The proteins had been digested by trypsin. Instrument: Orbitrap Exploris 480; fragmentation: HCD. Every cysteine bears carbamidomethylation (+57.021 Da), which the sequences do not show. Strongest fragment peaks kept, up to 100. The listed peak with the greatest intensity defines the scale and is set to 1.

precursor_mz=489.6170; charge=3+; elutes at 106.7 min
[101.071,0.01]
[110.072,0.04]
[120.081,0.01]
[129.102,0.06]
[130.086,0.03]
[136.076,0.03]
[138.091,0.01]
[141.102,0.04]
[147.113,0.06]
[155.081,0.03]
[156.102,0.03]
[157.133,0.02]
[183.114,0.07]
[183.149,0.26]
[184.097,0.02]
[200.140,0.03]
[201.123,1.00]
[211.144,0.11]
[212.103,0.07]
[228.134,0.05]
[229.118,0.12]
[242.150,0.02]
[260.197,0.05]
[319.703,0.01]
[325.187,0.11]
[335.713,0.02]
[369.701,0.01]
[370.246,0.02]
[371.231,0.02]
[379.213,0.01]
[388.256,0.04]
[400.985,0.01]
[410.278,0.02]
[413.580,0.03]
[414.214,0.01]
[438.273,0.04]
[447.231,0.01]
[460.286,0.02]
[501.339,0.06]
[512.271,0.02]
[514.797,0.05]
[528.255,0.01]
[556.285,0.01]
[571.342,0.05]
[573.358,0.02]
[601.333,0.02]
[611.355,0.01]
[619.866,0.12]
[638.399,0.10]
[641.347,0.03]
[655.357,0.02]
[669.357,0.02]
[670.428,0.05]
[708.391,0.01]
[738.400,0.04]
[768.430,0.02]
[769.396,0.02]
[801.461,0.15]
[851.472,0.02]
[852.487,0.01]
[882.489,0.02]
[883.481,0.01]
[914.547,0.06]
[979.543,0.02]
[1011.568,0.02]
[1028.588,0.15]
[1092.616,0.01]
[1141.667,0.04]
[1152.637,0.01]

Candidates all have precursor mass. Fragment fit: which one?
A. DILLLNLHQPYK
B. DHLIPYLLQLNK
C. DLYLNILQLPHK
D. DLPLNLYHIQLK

D, DLPLNLYHIQLK. Matched b and y ions per candidate: 3 for A, 1 for B, 3 for C and 14 for D.

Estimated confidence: near certain
Assignments: 201.12 -> a2, 183.15 -> internal-LP-28, 1028.59 -> y8, 801.46 -> y6, 619.87 -> y10^2+, 229.12 -> b2, 211.14 -> internal-LP, 325.19 -> internal-PLN, 638.40 -> y5, 501.34 -> y4, 147.11 -> y1, 129.10 -> y1-18, 914.55 -> y7, 260.20 -> y2, 571.34 -> y9^2+, 514.80 -> y8^2+, 228.13 -> internal-LN, 438.27 -> internal-LPLN, 388.26 -> y3, 1141.67 -> y9, 110.07 -> imm. H, 200.14 -> internal-LN-28, 136.08 -> imm. Y, 130.09 -> y1-17, 413.58 -> y10^3+, 601.33 -> internal-PLNLY, 371.23 -> y3-17, 370.25 -> y3-18, 242.15 -> internal-IQ, 1011.57 -> y8-17, 101.07 -> imm. Q, 414.21 -> internal-LYH, 611.36 -> y10-17^2+, 528.26 -> internal-NLYH, 319.70 -> y5^2+